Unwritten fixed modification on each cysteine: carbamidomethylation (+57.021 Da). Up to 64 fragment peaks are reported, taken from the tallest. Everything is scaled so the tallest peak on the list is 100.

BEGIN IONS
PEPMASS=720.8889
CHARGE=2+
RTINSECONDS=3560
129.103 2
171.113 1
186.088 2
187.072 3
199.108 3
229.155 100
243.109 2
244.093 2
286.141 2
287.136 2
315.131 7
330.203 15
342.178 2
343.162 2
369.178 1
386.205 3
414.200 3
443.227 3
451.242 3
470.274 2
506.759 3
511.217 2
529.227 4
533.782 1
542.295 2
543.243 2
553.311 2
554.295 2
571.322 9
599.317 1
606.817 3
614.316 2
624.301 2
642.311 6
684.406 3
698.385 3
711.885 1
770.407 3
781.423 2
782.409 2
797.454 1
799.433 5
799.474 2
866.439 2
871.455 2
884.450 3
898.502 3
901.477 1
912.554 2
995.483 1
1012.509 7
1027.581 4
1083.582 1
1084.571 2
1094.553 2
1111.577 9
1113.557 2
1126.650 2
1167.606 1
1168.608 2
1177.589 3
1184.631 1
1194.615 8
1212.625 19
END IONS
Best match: AGGEVDLKNQVTPL (99%)
Molecular formula: C62H105N17O22
Share of listed intensity explained: 81%
Backbone bonds with an ion: 10 of 13
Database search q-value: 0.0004
Taxon: Homo sapiens
Residues the ladder does not order: A1-G3, P13-L14
Assigned peaks: [(171.113, "internal TP-CO"), (186.088, "b3"), (187.072, "internal GE"), (199.108, "internal TP"), (229.155, "y2"), (243.109, "internal NQ"), (244.093, "internal GGE"), (286.141, "internal GEV"), (287.136, "a4"), (315.131, "b4"), (330.203, "y3"), (342.178, "internal NQV"), (343.162, "internal GGEV"), (386.205, "a5"), (414.200, "b5"), (443.227, "internal NQVT"), (470.274, "internal KNQV"), (506.759, "b10^2"), (511.217, "b6-H2O"), (529.227, "b6"), (606.817, "b12^2"), (614.316, "a7"), (624.301, "b7-H2O"), (642.311, "b7"), (711.885, "precursor-H2O^2"), (770.407, "b8"), (799.474, "y7"), (866.439, "b9-H2O"), (884.450, "b9"), (912.554, "y8"), (995.483, "b10-NH3"), (1012.509, "b10"), (1027.581, "y9"), (1083.582, "a11"), (1094.553, "b11-NH3"), (1111.577, "b11"), (1126.650, "y10"), (1184.631, "a12"), (1194.615, "b12-H2O"), (1212.625, "b12")]

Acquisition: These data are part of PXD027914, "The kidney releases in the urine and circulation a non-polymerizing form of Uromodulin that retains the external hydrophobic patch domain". Material from Homo sapiens was analysed. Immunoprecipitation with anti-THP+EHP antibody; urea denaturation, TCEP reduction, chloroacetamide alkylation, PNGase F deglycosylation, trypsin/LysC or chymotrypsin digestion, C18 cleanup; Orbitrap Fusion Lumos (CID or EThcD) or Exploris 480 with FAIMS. Sample details: method: Orbitrap Fusion Lumos, chymotrypsin digest, EThcD. Proteins were cut into peptides with chymotrypsin. Fragmentation mode: HCD.